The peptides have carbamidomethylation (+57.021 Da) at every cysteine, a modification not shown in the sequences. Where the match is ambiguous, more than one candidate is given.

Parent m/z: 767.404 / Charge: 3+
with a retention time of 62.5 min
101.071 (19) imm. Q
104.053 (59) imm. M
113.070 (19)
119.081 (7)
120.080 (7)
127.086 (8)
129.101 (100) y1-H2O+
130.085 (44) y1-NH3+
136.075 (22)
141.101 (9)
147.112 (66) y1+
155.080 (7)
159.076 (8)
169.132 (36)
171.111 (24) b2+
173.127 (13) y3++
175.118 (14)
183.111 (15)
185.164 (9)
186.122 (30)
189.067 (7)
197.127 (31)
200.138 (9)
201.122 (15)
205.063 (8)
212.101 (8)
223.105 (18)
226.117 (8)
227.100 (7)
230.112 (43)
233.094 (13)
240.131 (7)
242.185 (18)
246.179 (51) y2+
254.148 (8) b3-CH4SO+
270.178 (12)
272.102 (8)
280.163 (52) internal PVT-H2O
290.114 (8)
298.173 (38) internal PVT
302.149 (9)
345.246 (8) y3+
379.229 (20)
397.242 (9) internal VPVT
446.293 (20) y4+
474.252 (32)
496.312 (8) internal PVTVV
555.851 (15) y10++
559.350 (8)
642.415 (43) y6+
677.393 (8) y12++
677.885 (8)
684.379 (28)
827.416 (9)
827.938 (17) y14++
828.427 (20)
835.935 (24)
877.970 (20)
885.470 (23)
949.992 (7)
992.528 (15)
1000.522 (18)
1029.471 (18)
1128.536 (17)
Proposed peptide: LGM[Oxidation]TQVWDENNRVVPVTVVK 0.60; else LGMTQVW[Oxidation]DENNRVVPVTVVK 0.30
Positional isomers that this scan does not fully resolve.
Protein match: Large ribosomal subunit protein uL3 (rplC, Q9L0E0)
Location: 13-32
Organism: Streptomyces coelicolor
Observed mass: 2299.190 Da

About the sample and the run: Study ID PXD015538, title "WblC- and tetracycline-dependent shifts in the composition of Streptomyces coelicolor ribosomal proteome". organism=Streptomyces coelicolor A3(2). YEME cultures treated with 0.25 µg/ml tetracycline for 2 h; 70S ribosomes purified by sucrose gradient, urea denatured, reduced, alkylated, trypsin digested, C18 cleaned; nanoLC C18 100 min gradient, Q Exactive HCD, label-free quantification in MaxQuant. Conditions of this sample: strain: A3(2); material: 70S ribosome fraction; genotype: wild type; treatment: untreated. Cleaved with trypsin. Setup: Q Exactive, HCD.